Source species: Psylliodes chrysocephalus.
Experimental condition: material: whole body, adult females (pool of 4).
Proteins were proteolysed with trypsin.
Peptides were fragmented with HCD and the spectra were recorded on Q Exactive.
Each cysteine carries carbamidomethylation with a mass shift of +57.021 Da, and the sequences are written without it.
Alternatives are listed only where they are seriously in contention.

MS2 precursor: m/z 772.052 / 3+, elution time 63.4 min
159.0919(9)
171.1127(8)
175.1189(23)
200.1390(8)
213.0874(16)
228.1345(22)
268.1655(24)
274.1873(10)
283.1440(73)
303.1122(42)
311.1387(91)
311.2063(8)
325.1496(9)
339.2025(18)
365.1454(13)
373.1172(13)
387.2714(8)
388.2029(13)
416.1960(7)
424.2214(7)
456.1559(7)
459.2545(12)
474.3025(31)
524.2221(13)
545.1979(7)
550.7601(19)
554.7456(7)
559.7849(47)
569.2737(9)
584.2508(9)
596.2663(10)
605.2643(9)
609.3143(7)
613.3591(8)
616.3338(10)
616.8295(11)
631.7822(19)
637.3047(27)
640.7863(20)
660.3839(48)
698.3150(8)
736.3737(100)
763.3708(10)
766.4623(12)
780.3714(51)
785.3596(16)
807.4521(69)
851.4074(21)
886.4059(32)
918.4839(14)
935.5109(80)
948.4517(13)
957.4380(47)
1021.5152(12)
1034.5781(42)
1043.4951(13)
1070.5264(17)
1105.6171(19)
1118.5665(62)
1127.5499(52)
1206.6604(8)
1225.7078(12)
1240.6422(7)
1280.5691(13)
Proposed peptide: SGNQHIVPDCTAVQFWSLVR (99%)
Modifications: only the fixed ones
Calculated mass: 2313.1324 Da
Bonds covered: 14 of 19
Source protein: Multiple inositol polyphosphate phosphatase 1 (PSYICH_LOCUS9251, A0A9P0CY99)
Precursor neutral mass: 2313.134 Da
Annotated peaks: immonium W = 159.0919, int AV = 171.1127, y(1) = 175.1189, int VQ-CO = 200.1390, int PD = 213.0874, int VQ = 228.1345, y(2) = 274.1873, int PDC = 373.1172, y(3) = 387.2714, y(7)-H2O²⁺ = 459.2545, y(4) = 474.3025, b(5) = 524.2221, b(10)²⁺ = 554.7456, b(11)-H2O²⁺ = 596.2663, b(11)²⁺ = 605.2643, a(6) = 609.3143, b(12)-H2O²⁺ = 631.7822, b(6) = 637.3047, b(12)²⁺ = 640.7863, y(5) = 660.3839, b(7) = 736.3737, y(6) = 807.4521, y(7)-NH3 = 918.4839, y(7) = 935.5109, b(9) = 948.4517, y(8) = 1034.5781, b(19)²⁺ = 1070.5264, y(9) = 1105.6171, y(10) = 1206.6604, b(12) = 1280.5691